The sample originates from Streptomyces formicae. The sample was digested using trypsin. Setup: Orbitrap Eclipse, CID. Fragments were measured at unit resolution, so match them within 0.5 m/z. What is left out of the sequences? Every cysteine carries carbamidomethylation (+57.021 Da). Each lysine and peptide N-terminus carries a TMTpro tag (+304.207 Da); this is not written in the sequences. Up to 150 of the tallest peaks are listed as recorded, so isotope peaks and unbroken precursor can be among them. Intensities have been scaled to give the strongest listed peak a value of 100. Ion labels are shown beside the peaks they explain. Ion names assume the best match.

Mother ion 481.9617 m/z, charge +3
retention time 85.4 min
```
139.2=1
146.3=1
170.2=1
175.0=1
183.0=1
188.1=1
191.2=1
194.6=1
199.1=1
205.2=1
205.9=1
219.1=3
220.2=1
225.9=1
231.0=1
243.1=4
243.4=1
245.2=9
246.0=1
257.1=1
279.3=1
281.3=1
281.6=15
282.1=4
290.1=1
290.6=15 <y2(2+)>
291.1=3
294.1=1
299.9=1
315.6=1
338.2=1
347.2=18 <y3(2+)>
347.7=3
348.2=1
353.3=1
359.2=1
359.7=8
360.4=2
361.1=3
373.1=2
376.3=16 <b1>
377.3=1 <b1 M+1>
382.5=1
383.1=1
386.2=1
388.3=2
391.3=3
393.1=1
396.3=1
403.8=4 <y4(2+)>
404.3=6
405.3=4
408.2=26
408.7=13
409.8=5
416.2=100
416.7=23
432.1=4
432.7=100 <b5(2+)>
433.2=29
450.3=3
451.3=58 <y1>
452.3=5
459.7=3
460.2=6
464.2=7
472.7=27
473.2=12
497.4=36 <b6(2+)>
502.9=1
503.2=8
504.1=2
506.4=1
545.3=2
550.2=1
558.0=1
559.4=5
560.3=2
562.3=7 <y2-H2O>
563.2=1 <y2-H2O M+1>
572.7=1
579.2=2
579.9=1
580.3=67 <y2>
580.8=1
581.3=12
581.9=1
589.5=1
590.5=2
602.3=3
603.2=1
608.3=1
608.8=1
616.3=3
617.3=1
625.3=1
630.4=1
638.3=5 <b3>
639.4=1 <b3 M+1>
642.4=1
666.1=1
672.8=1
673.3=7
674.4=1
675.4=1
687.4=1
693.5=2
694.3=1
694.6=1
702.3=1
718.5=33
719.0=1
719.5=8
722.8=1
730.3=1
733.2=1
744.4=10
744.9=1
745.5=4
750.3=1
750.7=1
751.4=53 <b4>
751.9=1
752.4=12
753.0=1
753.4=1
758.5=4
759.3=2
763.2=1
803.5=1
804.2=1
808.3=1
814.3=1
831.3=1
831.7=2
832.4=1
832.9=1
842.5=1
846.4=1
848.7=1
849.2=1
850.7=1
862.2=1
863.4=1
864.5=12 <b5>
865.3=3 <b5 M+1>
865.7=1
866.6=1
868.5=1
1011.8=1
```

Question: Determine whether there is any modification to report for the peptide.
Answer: No reportable modification.

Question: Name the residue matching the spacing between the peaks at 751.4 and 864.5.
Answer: The peaks are 113.1 apart, matching leucine or isoleucine (L/I) with residue mass 113.1.

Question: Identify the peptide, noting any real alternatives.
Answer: AFDLLEK (probable)

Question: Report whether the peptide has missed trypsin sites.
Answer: None were missed.

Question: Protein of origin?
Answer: Putative drug exporters of the RND superfamily (KY5_3366c, A0A291QAA9), residues 55 to 61.

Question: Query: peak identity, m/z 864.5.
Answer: m/z 864.5 corresponds to b5, i.e. the first 5 residues (AFDLL), charge 1+.

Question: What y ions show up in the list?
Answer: y1, y2, y3 and y4.